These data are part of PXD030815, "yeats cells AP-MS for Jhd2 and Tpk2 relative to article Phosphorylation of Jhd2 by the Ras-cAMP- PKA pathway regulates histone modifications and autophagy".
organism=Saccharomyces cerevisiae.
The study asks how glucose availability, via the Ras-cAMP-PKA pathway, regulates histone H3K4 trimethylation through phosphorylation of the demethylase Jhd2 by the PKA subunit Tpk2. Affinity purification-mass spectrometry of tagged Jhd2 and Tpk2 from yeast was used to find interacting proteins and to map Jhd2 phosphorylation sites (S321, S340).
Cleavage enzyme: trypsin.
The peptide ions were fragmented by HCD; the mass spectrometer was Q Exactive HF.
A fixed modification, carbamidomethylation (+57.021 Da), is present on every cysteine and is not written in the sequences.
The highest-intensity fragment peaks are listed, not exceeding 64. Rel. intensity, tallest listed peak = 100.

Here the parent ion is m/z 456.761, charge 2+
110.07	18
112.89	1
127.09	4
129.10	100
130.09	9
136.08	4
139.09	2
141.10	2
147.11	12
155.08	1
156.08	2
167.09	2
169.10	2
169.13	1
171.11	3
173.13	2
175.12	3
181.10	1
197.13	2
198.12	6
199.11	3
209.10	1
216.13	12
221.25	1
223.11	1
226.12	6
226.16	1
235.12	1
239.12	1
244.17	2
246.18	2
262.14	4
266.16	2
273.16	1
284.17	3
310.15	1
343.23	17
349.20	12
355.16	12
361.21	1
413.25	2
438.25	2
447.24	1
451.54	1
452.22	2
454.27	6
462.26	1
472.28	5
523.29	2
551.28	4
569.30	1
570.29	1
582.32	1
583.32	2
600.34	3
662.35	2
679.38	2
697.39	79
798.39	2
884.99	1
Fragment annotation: 147.11 [y1 +K], 246.18 [y2 +V], 343.23 [y3 +P], 472.28 [y4 +E], 600.34 [y5 +Q], 697.39 [y6 +P], 349.20 [y6++], 413.25 [y7++ +K], 216.13 [b2 +SK], 570.29 [b5 +PQE], 129.10 [y1-H2O], 130.09 [y1-NH3], 454.27 [y4-H2O], 582.32 [y5-H2O], 583.32 [y5-NH3], 679.38 [y6-H2O], 198.12 [b2-H2O], 199.11 [b2-NH3], 169.13 [internal PV-CO], 197.13 [internal PV], 226.12 [internal PQ], 226.16 [internal KP], 355.16 [internal PQE], 452.22 [internal PQEP], 551.28 [internal PQEPV]
Match: SKPQEPVK
Probability correct: 0.99
PTMs: none | Molecular formula: C40H69N11O13 | Theoretical neutral mass: 911.5076 Da | Cleavages seen: 7 of 7 | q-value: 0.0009 | Order not shown by the fragments: none